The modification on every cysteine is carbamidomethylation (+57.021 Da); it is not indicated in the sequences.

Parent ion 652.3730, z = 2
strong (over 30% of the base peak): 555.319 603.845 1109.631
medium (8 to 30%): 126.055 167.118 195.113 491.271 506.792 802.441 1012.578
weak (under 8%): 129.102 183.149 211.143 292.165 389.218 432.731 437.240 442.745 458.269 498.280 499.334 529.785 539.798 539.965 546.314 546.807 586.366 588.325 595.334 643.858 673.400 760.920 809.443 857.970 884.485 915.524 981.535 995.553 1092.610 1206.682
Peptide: PPPPLESSPRVK
Probability: 0.99
Precursor error: +1.4 ppm | Bonds covered: 9 of 11 | Neutral mass: 1302.731 Da | Residues whose order the peaks leave open: P9-R10, V11-K12
Fragment matches:
| m/z | ion |
|---|---|
| 129.102 | y1-H2O |
| 167.118 | a2 |
| 183.149 | internal PL-CO |
| 195.113 | b2 |
| 211.143 | internal PL |
| 292.165 | b3 |
| 389.218 | b4 |
| 437.240 | internal PPLE |
| 458.269 | y8 2+ |
| 498.280 | y9-NH3 2+ |
| 499.334 | y4 |
| 506.792 | y9 2+ |
| 529.785 | b10 2+ |
| 546.314 | y10-H2O 2+ |
| 546.807 | y10-NH3 2+ |
| 555.319 | y10 2+ |
| 586.366 | y5 |
| 595.334 | y11-NH3 2+ |
| 603.845 | y11 2+ |
| 643.858 | prec-NH3 2+ |
| 673.400 | y6 |
| 802.441 | y7 |
| 915.524 | y8 |
| 995.553 | y9-NH3 |
| 1012.578 | y9 |
| 1092.610 | y10-NH3 |
| 1109.631 | y10 |
| 1206.682 | y11 |

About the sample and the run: The peptides come from proteins digested with trypsin. Fragmentation: HCD; instrument: Orbitrap Exploris 480.